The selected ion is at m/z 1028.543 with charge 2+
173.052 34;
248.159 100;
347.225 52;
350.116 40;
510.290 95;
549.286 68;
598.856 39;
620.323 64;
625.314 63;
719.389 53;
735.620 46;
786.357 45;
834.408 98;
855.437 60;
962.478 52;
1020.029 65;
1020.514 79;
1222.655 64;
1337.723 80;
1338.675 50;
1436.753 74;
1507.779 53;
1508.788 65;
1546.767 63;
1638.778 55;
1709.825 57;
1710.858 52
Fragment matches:
m/z 248.16: y_2
m/z 834.41: b_8
m/z 510.29: y_4
m/z 1436.75: y_12
m/z 549.29: b_5
m/z 1020.03: precursor-NH3^2
m/z 1508.79: y_13 13C
m/z 620.32: b_6
m/z 1222.66: y_10
m/z 625.31: y_5
m/z 1546.77: b_14
m/z 855.44: b_15^2
m/z 1709.83: b_15
m/z 719.39: b_7
m/z 1507.78: y_13
m/z 347.23: y_3
m/z 962.48: b_9
Ranked matches:
#1 KAFAMAVDQKEIVDYVTK, probability 0.99
Modified residues: none
Chemical formula: C93H150N22O28S
Monoisotopic mass: 2055.0711 Da
Share of listed intensity explained: 69%
Backbone bonds with an ion: 9 of 17
Protein match: Dipeptide ABC transporter (Dipeptide-binding lipoprotein) (BATR1942_04165, A0ABM5LVM4)
Protein positions: 315-332
Species: Bacillus atrophaeus
Order not shown by the fragments: K1-M5, K10-V13, T17-K18

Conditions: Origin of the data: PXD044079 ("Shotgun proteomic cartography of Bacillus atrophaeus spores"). organism=Bacillus atrophaeus ATCC 9372. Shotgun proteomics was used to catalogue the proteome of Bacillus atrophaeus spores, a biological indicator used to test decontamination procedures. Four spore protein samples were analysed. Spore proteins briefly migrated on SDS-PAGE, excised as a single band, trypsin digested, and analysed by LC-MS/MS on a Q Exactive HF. Sample conditions: strain: ATCC 9372; material: spores; extract: SDS-PAGE single band, trypsin digest. Cleavage enzyme: trypsin. The data come from Q Exactive HF.